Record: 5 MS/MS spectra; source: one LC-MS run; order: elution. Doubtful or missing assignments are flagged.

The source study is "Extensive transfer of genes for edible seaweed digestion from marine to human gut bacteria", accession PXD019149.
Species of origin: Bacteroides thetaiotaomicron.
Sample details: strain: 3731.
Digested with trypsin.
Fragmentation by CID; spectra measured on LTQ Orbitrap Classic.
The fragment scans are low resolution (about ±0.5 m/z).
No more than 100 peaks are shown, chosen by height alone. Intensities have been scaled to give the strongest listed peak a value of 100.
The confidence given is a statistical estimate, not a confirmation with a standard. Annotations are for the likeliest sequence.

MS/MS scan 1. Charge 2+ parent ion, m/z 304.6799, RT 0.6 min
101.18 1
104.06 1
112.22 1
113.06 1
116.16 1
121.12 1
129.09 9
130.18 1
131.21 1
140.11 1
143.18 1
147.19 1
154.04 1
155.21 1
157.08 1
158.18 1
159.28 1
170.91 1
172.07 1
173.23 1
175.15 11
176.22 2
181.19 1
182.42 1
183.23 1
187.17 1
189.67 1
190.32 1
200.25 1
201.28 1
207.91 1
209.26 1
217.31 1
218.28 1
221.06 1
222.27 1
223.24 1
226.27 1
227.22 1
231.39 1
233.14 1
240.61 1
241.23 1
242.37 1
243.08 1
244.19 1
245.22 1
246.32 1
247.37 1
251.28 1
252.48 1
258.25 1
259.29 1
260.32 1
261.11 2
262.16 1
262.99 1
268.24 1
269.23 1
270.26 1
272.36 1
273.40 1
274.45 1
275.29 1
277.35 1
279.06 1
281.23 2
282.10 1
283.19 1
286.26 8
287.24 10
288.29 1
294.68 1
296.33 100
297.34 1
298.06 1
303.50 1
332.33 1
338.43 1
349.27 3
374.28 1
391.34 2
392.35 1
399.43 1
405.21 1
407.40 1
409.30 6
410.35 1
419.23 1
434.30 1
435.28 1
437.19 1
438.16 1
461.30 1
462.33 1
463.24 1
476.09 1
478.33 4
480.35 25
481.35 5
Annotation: nothing assigned
Putative peptide: unassigned

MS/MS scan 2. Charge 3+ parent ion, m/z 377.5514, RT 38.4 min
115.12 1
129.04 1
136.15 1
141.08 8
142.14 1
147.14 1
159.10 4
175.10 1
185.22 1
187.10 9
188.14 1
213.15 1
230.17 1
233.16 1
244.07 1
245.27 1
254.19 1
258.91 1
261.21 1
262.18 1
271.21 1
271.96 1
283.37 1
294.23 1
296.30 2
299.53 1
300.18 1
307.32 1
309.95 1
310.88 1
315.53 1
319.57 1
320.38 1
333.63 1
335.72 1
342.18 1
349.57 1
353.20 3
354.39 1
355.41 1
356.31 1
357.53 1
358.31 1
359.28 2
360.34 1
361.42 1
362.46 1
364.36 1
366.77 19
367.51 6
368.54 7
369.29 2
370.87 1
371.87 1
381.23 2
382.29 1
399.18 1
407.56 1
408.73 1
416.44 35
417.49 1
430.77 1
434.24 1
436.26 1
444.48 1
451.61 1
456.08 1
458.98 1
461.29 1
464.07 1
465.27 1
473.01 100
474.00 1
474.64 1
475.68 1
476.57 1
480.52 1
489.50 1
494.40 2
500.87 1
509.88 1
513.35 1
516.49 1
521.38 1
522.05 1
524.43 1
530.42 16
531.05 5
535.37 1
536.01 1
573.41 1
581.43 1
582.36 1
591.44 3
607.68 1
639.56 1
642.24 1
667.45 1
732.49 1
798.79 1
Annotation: 366.77 y6++, 416.44 y7++ +V, 473.01 y8++ +I, 530.42 y9++ +D, 187.10 b2 +AD, 359.28 y3-NH3, 381.23 b4-H2O, 159.10 a2, 382.29 b4-H2O isotope
Putative peptide: ADIVNEITKK, 0.90
Calculated mass: 1129.6343 Da | Intensity explained: 71% | Cleavages seen: 4 of 9 | Taxon: Bacteroides thetaiotaomicron | Order not fixed by the main ion series: N5-K10

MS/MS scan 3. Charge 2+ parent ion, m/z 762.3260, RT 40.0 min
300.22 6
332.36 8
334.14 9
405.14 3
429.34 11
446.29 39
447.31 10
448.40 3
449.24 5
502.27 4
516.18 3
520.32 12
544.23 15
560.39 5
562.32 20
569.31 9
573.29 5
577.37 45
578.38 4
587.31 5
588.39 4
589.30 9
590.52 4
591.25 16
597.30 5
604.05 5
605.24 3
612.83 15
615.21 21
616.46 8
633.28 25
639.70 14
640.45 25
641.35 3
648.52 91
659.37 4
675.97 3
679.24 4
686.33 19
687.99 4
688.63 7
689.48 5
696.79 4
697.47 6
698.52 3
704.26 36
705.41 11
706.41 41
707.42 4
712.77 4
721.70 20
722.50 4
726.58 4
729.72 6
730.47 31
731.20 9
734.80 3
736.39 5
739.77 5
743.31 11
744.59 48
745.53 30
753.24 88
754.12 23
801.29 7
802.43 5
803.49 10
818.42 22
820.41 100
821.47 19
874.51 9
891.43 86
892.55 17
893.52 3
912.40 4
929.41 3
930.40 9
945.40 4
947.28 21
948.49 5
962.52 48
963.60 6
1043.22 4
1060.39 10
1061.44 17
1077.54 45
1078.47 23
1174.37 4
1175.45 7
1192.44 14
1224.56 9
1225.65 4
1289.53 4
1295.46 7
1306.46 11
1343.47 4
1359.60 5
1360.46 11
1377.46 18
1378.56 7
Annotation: 332.36 y3 +NAK, 446.29 y4 +N, 577.37 y5 +M, 706.41 y6 +E, 820.41 y7 +N, 891.43 y8 +A, 962.52 y9 +A, 1077.54 y10 +D, 1224.56 y11 +M[Oxidation], 612.83 y11++, 648.52 y12++ +A, 300.22 b3 +IDA, 562.32 b5 +M[Oxidation]D, 633.28 b6 +A, 704.26 b7 +A, 818.42 b8 +N, 1078.47 b10 +EM, 1192.44 b11 +N, 1306.46 b12 +N, 1377.46 b13 +A, 560.39 y5-NH3, 874.51 y8-NH3, 945.40 y9-NH3, 544.23 b5-H2O, 615.21 b6-H2O, 686.33 b7-H2O, 801.29 b8-NH3, 929.41 b9-H2O, 930.40 b9-NH3, 1060.39 b10-H2O, 1061.44 b10-NH3, 1175.45 b11-NH3, 1289.53 b12-NH3, 1359.60 b13-H2O, 429.34 y4-NH3 or b4-H2O, 753.24 parent-H2O++, 578.38 y5 isotope, 705.41 b7 isotope, 707.42 y6 isotope, 821.47 y7 isotope, 892.55 y8 isotope, 963.60 y9 isotope, 1225.65 y11 isotope, 1378.56 b13 isotope
Putative peptide: IDAM[Oxidation]DAANEMNNAK, 0.99
Calculated mass: 1522.6392 Da | Intensity explained: 67% | Cleavages seen: 12 of 13 | Order not fixed by the main ion series: I1-D2

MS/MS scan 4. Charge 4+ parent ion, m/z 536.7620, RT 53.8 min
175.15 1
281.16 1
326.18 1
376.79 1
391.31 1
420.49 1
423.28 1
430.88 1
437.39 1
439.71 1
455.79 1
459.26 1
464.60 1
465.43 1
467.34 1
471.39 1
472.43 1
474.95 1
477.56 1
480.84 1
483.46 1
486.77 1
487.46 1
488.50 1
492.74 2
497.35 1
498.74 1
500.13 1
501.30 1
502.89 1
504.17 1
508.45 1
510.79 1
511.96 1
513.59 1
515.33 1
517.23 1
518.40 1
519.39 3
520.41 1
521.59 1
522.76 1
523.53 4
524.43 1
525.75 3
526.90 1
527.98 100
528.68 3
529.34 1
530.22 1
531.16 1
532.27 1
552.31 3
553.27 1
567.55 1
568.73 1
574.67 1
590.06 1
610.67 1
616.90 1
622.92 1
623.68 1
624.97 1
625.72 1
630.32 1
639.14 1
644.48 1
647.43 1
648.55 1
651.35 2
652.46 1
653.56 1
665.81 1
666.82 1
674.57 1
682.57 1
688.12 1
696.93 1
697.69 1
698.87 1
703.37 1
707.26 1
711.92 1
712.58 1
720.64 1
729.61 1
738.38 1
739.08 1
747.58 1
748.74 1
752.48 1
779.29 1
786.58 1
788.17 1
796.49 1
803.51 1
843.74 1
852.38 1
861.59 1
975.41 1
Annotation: nothing assigned
Putative peptide: no peptide assigned

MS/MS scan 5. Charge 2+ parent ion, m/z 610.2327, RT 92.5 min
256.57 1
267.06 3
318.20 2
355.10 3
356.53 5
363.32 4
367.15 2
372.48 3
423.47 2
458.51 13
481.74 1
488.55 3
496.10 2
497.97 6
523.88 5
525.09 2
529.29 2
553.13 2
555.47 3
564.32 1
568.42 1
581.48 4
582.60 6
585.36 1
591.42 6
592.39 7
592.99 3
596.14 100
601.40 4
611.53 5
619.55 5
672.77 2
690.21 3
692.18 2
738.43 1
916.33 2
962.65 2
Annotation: nothing assigned
Putative peptide: none found